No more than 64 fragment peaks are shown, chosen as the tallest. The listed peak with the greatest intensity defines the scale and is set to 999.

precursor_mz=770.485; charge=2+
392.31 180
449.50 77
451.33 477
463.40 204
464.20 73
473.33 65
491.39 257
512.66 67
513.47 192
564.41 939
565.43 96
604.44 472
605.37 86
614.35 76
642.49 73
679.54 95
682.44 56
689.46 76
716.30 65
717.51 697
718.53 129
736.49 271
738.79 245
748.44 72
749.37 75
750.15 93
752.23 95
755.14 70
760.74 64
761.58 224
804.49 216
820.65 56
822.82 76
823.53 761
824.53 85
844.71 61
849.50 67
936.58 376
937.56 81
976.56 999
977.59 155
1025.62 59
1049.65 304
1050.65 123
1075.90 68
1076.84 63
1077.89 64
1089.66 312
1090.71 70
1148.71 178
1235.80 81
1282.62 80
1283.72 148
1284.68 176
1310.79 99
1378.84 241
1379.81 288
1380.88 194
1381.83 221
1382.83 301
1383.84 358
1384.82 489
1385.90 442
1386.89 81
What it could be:
- [TMTpro]-SVLISGDIK[TMTpro] (99%)
Formula: C57[13C]14H124N12[15N]4O20
Explained intensity: 61%
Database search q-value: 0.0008
Measured neutral mass: 1538.955 Da
Peptide ends: one end was not made by the enzyme
Fragment matches:
976.56  b7
564.41  y2
823.53  y5
717.51  b4
451.33  y1
604.44  b3
936.58  y6
1089.66  b8
1049.65  y7
736.49  y4
491.39  b2
761.58  p-H2O(2+)
804.49  b5
463.40  a2
392.31  b1
1148.71  y8
977.59  b7 iso1
718.53  b4 iso1
1050.65  y7 iso1
565.43  y2 iso1
679.54  y3
605.37  b3 iso1
824.53  y5 iso1
937.56  y6 iso1
689.46  a4
1090.71  b8 iso1
473.33  b2-H2O

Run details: Biological source: Homo sapiens. Sample details: material: retina (macular punch inferior to fovea); mixed in multiplex: post-mortem interval 12 h and 18 h, 7 donors; fraction: high pH fraction 30% acetonitrile. Proteins were subjected to digestion with trypsin. For these measurements the instrument was Orbitrap Eclipse and fragmentation was done by CID. Fragment tolerance: 0.5 m/z.